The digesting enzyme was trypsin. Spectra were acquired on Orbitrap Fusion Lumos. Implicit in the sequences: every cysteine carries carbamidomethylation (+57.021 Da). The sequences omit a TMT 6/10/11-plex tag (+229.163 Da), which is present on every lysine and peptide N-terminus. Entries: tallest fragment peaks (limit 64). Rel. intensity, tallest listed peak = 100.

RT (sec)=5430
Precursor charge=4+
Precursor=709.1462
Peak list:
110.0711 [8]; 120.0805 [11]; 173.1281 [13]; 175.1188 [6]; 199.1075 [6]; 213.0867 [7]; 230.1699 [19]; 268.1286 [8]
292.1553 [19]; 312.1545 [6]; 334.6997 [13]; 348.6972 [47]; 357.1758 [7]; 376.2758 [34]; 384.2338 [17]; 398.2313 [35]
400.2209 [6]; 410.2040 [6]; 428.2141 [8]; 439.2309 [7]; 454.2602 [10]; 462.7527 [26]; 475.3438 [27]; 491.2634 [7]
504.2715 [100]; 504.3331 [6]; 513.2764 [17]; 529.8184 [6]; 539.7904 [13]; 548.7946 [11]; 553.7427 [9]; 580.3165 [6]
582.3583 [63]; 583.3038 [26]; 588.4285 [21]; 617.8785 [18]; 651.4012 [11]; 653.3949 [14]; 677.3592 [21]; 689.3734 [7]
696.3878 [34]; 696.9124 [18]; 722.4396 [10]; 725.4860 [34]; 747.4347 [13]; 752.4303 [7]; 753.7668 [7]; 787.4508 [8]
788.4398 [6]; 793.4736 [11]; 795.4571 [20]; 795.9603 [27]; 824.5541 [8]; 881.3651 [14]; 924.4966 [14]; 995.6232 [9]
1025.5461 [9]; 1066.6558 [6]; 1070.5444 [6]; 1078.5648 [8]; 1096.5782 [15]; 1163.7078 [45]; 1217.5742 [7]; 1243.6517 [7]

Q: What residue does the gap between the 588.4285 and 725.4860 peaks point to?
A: A residue mass of 137.0589, that of histidine (H), matches the observed gap of 137.0575.

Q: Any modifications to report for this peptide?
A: No, nothing to report.

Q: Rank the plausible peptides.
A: SHELVETAFPTSAAPAGNVHLVK (very high)

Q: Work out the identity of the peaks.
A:
- y1 +K, 376.28
- y2 +V, 475.34
- y3 +L, 588.43
- y4 +H, 725.49
- y5 +V, 824.55
- y7 +GN, 995.62
- y8 +A, 1066.66
- y9 +P, 1163.71
- y9^2, 582.36
- y10^2 +A, 617.88
- y11^2 +A, 653.39
- y12^2 +S, 696.91
- y13^2 +T, 747.43
- y14^2 +P, 795.96
- b2 +SH, 454.26
- b3 +E, 583.30
- b3^2, 292.16
- b4 +L, 696.39
- b4^2, 348.70
- b5 +V, 795.46
- b5^2, 398.23
- b6 +E, 924.50
- b6^2, 462.75
- b7 +T, 1025.55
- b7^2, 513.28
- b8 +A, 1096.58
- b8^2, 548.79
- b9 +F, 1243.65
- y14-17^2, 787.45
- b7-18^2, 504.27
- b8-18, 1078.56
- b8-18^2, 539.79
- int. PT, 199.11
- int. PTSA, 357.18
- int. PTSAA, 428.21
- int. PAGNV, 439.23
- Imm-H, 110.07
- Imm-F, 120.08
- tag ion, 230.17

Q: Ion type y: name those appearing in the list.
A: y1, y2, y3, y4, y5, y7, y8, y9, y10, y11, y12, y13 and y14.